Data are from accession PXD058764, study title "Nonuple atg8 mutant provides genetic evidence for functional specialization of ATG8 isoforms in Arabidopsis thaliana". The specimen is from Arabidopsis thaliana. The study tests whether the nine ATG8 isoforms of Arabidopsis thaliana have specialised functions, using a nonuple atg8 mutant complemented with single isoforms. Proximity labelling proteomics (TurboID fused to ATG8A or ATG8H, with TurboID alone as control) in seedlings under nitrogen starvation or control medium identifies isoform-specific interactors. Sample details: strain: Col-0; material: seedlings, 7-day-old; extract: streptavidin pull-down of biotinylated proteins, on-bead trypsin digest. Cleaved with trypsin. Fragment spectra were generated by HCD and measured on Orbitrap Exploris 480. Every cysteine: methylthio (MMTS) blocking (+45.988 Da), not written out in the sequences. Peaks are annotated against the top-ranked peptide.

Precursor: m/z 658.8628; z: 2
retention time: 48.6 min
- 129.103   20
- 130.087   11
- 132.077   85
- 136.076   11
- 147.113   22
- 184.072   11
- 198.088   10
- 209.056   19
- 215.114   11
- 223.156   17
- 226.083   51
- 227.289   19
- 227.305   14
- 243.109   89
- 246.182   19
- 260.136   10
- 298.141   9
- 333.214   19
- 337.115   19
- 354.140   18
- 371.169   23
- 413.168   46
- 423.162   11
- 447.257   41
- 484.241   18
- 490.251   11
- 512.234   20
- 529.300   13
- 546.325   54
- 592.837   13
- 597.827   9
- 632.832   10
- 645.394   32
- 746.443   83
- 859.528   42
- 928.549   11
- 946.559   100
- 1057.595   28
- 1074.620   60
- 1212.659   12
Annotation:
  946.559 y9
  243.109 b2
  746.443 y7
  1074.620 y10
  546.325 y5
  226.083 b2-NH3
  859.528 y8
  447.257 y4
  645.394 y6
  1057.595 y10-NH3
  371.169 b3
  147.113 y1
  129.103 y1-H2O
  333.214 y3
  246.182 y2
  354.140 b3-NH3
  592.837 y11-H2O 2+
  529.300 y5-NH3
  215.114 a2
  130.087 y1-NH3
  928.549 y9-H2O
Possible identities:
* NQQSLTVVNSVK - 99%
Mods: none
Chemical formula: C55H97N17O20
Error: +1.1 ppm
Matched intensity: 68%
Backbone bonds with an ion: 10 of 11
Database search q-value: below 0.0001